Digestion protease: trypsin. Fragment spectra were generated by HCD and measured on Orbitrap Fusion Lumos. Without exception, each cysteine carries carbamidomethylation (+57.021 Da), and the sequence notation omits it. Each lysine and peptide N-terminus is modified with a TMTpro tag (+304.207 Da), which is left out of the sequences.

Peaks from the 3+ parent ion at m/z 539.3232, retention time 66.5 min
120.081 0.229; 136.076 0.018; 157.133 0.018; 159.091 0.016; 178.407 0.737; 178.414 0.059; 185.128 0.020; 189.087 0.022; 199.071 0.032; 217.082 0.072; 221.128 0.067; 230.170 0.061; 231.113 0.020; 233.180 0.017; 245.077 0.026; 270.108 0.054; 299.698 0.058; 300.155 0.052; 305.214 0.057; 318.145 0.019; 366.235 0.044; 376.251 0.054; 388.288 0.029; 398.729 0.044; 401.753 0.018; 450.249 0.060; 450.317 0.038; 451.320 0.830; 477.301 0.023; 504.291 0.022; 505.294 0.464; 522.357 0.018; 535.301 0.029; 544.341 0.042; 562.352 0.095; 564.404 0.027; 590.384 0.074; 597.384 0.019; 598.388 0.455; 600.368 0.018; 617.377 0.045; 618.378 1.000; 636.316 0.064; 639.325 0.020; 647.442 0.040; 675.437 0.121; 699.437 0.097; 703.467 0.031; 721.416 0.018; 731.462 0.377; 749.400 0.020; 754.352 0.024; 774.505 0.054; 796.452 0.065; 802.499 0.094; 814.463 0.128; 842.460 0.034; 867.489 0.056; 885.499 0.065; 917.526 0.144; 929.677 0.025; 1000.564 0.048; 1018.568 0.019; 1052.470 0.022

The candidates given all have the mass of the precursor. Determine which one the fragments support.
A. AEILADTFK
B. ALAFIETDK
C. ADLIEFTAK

A, which is AEILADTFK.

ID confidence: 99%
Interpreted peaks: 120.081 is immonium F, 157.133 is int(LA-CO), 185.128 is int(LA), 189.087 is int(DT-CO), 199.071 is int(DT-H2O), 217.082 is int(DT), 299.698 is y2(2+), 300.155 is int(LAD), 305.214 is intact tag, 376.251 is b1, 398.729 is y4-H2O(2+), 451.320 is y1, 477.301 is a2, 505.294 is b2, 590.384 is a3, 598.388 is y2, 600.368 is b3-H2O, 618.378 is b3, 699.437 is y3, 703.467 is a4, 731.462 is b4, 774.505 is a5, 796.452 is y4-H2O, 802.499 is b5, 814.463 is y4, 867.489 is y5-H2O, 885.499 is y5, 917.526 is b6, 1000.564 is b7-H2O, 1018.568 is b7